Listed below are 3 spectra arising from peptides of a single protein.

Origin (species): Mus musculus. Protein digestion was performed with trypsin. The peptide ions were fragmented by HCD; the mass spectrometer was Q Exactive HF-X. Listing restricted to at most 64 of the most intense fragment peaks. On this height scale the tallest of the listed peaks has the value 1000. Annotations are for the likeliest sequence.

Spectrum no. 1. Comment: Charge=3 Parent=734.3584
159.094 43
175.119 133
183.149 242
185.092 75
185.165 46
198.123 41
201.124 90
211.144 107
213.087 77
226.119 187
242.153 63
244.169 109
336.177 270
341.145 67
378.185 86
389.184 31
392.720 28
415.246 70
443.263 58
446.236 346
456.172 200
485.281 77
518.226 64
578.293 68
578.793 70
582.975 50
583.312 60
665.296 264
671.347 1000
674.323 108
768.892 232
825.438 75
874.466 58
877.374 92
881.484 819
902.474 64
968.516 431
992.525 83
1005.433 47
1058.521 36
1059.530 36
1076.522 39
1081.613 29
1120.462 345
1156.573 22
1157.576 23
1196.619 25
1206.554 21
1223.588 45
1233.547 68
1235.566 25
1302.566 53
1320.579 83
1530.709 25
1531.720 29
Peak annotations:
175.119,y1+
446.236,y4+
671.347,y6+
336.177,y6++
392.720,y7++
881.484,y8+
968.516,y9+
1196.619,y11+
768.892,y14++
389.184,b3+
518.226,b4+
665.296,b5+
877.374,b7+
1005.433,b8+
1120.462,b9+
1233.547,b10+
1320.579,b11+
1530.709,b13+
1302.566,b11-H2O+
183.149,int PL-CO
185.092,int SP
198.123,int PQ-CO
201.124,int IS
211.144,int PL
213.087,int PD
226.119,int PQ
341.145,int PDQ
456.172,int PDQD
1531.720,b13+ 13C
Candidate sequences:
* KMEEFPDQDISPLPQPSSR (confidence 99%)

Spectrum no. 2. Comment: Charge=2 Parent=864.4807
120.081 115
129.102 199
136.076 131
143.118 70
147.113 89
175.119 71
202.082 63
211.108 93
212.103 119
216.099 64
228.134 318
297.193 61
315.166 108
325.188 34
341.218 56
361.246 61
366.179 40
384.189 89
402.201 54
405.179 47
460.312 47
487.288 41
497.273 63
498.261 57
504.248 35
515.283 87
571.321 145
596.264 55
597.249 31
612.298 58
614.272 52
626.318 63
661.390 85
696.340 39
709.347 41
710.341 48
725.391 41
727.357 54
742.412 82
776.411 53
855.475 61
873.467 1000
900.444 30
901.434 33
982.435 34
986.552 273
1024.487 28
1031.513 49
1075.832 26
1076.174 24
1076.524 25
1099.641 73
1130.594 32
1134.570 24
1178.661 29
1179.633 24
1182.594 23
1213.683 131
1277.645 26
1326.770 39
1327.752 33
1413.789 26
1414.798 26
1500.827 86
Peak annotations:
147.113,y1+
460.312,y4+
661.390,y6+
776.411,y7+
873.467,y8+
986.552,y9+
1099.641,y10+
1213.683,y11+
1326.770,y12+
1413.789,y13+
1500.827,y14+
228.134,b2+
315.166,b3+
402.201,b4+
515.283,b5+
742.412,b7+
129.102,y1-H2O+
211.108,b2-NH3+
384.189,b4-H2O+
497.273,b5-H2O+
498.261,b5-NH3+
612.298,b6-NH3+
725.391,b7-NH3+
487.288,a5+
855.475,precursor-H2O++
202.082,int NS
216.099,int QS
341.218,int LNL
1414.798,y13+ 13C
Candidate sequences:
* VQSSLNLIPDNSSLLK (confidence 99%)

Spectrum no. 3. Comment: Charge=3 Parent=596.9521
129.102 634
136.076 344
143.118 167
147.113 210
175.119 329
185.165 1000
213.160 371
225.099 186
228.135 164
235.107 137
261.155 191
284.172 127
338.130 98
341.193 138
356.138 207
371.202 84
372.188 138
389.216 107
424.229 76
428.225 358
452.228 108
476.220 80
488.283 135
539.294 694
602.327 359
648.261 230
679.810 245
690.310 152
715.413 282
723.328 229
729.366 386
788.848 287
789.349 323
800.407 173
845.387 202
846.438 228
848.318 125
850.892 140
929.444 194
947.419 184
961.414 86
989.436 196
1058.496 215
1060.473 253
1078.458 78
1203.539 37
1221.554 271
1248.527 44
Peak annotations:
147.113,y1+
284.172,y2+
341.193,y3+
428.225,y4+
729.366,y7+
800.407,y8+
929.444,y9+
1058.496,y10+
1221.554,y11+
679.810,y12++
723.328,y13++
788.848,y14++
845.387,y15++
213.160,b2+
989.436,b8+
1060.473,b9+
1248.527,b11+
129.102,y1-H2O+
1203.539,y11-H2O+
185.165,a2+
225.099,int SH
338.130,int MSH-H2O
356.138,int MSH
136.076,immonium Y
789.349,y14++ 13C
Candidate sequences:
* VLMSHYEEAMGLSGHK (confidence 99%)

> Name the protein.
NFATC2-interacting protein (Nfatc2ip, O09130).

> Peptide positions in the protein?
VQSSLNLIPDNSSLLK (121-136), KMEEFPDQDISPLPQPSSR (181-199), VLMSHYEEAMGLSGHK (366-381).

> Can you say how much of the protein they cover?
Coverage 12% (51/412 residues).